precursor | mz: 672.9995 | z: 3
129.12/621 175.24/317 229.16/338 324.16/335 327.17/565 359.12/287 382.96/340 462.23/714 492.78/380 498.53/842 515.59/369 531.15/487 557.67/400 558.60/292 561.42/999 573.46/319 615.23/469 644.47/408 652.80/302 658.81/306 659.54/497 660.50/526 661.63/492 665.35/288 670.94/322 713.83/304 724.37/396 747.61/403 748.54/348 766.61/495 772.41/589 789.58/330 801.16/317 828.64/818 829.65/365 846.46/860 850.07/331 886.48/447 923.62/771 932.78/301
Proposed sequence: [Carbamyl]-KGDILGHEFMGEVVETGR (0.30); alternatively K[Carbamyl]GDILGHEFMGEVVETGR (0.10)
The fragments leave the site open.
Assigned peaks for the leading candidate:
129.12/621[unassigned] 175.24/317[y1] 229.16/338[b2] 324.16/335[unassigned] 327.17/565[unassigned] 359.12/287[unassigned] 382.96/340[b7^2+] 462.23/714[y4] 492.78/380[unassigned] 498.53/842[unassigned] 515.59/369[unassigned] 531.15/487[unassigned] 557.67/400[unassigned] 558.60/292[unassigned] 561.42/999[y5] 573.46/319[unassigned] 615.23/469[b11^2+ or b17^3+] 644.47/408[unassigned] 652.80/302[unassigned] 658.81/306[unassigned] 659.54/497[unassigned] 660.50/526[y6] 661.63/492[unassigned] 665.35/288[unassigned] 670.94/322[unassigned] 713.83/304[unassigned] 724.37/396[y13^2+] 747.61/403[unassigned] 748.54/348[unassigned] 766.61/495[unassigned] 772.41/589[unassigned] 789.58/330[y7] 801.16/317[unassigned] 828.64/818[unassigned] 829.65/365[unassigned] 846.46/860[y8] 850.07/331[unassigned] 886.48/447[unassigned] 923.62/771[y17^2+] 932.78/301[unassigned]

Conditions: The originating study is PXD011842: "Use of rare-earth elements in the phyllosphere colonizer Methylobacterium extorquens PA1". This sample is of Methylorubrum extorquens PA1 origin. Experimental condition: strain: PA1; material: bacterial cells. Digestion protease: trypsin. Spectra from Orbitrap Fusion, fragmentation method HCD. MS2 resolution: low (0.5 m/z tolerance).